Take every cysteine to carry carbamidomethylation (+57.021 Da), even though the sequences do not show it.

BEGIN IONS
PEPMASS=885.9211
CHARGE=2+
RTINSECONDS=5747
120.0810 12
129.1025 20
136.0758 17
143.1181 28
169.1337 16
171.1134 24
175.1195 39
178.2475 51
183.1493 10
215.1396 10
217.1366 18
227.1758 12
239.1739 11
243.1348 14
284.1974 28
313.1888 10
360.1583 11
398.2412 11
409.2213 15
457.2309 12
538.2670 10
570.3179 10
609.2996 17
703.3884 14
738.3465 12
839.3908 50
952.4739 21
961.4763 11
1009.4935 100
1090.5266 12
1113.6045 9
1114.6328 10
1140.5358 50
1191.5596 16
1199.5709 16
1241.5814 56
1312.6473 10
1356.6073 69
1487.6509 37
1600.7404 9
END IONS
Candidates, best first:
- GILMDTMGLTEAEAYR [99%]
Modified residues: none; Chemical formula: C75H123N19O26S2; Theoretical neutral mass: 1769.8328 Da; Precursor mass error: -2.9 ppm; Neutral mass: 1769.828 Da; Stretches of unproven order: G1-I2, A14-Y15
Assigned peaks: 136.0758 Imm-Y; 143.1181 a2; 171.1134 b2; 175.1195 y1; 215.1396 LT internal; 227.1758 IL internal; 284.1974 b3; 360.1583 LMD internal; 409.2213 y3; 538.2670 y4; 609.2996 y5; 738.3465 y6; 839.3908 y7; 952.4739 y8; 1009.4935 y9; 1140.5358 y10; 1241.5814 y11; 1356.6073 y12; 1487.6509 y13; 1600.7404 y14

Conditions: Taxon: Moorella thermoacetica ATCC 39073. Recorded for this sample: strain: ATCC 39073. Digested with trypsin. The peptide ions were fragmented by HCD; the mass spectrometer was Orbitrap Fusion Lumos.